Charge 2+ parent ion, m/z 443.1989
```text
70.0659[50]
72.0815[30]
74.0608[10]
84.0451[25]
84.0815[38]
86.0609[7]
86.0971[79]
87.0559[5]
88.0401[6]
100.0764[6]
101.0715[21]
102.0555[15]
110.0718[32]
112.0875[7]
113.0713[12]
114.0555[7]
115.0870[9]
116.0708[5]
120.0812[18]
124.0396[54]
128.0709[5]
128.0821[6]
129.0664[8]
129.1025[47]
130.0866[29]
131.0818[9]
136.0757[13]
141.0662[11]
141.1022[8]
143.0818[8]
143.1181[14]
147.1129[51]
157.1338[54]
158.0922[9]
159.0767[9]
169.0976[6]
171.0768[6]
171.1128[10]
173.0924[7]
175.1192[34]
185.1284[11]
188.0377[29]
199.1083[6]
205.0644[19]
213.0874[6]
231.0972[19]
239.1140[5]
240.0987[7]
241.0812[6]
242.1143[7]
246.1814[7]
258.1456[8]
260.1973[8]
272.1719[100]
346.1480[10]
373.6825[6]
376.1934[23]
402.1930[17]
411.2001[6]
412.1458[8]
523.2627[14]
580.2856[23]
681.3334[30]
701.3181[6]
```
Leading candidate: GM[Oxidation]TGFGSGR (probable, 90%)
Modified residues: oxidation on M2; Elemental formula: C35H56N12O13S; Error: +2.5 ppm; Bond coverage: 5 of 8; Protein match: Protein unc-87 (unc-87, P37806); Protein positions: 299-307; Species: Caenorhabditis elegans; Observed mass: 884.383 Da
Interpreted peaks: imm T 74.06; imm R-NH3 112.09; imm F 120.08; b2-CH4SO 141.07; y1-NH3 158.09; y1 175.12; b2 205.06; b3-CH4SO 242.11; y4 376.19; parent-CH4SO(2+) 411.20; y5 523.26; y6 580.29; y7 681.33

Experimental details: Species in the dataset: Caenorhabditis elegans and Homo sapiens. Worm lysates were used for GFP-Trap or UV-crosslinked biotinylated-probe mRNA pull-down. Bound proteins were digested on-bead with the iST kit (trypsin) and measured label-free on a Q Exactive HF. Enzyme used for proteolysis: trypsin. The fragmentation method was HCD, and the measurements were made on Q Exactive HF.